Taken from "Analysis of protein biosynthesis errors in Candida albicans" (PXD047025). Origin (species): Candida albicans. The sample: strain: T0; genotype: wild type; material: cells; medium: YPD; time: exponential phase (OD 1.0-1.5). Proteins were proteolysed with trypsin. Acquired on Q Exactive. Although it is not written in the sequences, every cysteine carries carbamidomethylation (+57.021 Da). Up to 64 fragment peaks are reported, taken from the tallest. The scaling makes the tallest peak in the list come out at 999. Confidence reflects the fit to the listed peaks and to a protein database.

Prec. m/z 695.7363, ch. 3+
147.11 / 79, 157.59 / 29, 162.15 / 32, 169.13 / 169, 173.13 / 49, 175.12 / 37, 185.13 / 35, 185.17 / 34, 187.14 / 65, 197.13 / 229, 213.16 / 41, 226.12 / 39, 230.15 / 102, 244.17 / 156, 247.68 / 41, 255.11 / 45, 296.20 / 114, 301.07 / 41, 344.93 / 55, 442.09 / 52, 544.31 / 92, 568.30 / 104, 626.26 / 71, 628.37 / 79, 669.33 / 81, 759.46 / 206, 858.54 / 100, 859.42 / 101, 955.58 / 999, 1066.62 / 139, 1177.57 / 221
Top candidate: TKPVVFTTQQPVIEELKK [probable]
Modifications: none
Theoretical neutral mass: 2084.1881 Da
Explained intensity: 67%
Cleavages seen: 5 of 17
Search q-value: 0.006
Organism: Candida albicans
Measured neutral mass: 2084.187 Da
Residues the ladder does not order: T1-K2, P3-Q10, I13-K17
What each peak is: 955.58 [y8], 197.13 [PV internal], 759.46 [y6], 169.13 [PV-CO internal], 1066.62 [y9-NH3], 296.20 [PVV internal], 230.15 [b2], 858.54 [y7], 544.31 [PVVFT internal], 628.37 [y5-H2O], 147.11 [y1], 213.16 [VI internal], 226.12 [QP internal], 185.17 [VI-CO internal]